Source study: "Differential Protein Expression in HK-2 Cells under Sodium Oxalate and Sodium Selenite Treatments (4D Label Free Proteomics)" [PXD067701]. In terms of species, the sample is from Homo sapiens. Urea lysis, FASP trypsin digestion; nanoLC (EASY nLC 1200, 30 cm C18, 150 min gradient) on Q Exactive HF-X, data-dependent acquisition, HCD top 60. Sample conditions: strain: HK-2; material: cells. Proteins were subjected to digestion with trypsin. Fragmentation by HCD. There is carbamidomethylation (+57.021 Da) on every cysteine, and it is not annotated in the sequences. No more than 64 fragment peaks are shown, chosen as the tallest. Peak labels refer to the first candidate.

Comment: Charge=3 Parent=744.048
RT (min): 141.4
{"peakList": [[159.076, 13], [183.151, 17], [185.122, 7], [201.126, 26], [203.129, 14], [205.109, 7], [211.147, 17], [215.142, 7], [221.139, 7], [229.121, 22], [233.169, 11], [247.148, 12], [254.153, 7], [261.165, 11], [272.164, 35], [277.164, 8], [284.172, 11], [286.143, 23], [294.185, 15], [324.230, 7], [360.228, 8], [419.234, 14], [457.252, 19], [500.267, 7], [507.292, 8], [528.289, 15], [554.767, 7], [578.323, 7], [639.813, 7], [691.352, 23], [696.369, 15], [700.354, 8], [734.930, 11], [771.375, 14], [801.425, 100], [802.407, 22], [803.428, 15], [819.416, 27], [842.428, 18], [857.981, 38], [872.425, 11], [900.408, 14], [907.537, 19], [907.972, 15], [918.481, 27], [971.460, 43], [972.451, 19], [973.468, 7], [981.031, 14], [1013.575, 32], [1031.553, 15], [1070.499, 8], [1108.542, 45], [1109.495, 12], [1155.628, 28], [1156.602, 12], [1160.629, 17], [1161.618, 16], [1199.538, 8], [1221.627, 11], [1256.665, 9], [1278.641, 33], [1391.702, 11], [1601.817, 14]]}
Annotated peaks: 971.460 is b9, 918.481 is y7, 819.416 is y6, 691.352 is y5, 457.252 is y3, 1160.629 is y9, 1031.553 is y8, 528.289 is y4, 294.185 is y2, 771.375 is b7, 900.408 is b8, 1070.499 is b10, 1199.538 is b11
Rank 1: VDLQDAEEAVELVQYAYFK
Reliability: 99%
Molecular formula: C102H152N22O34; Share of listed intensity explained: 22%; Cleavages seen: 11 of 18; Taxon: Homo sapiens; Order not shown by the fragments: V1-E7, F18-K19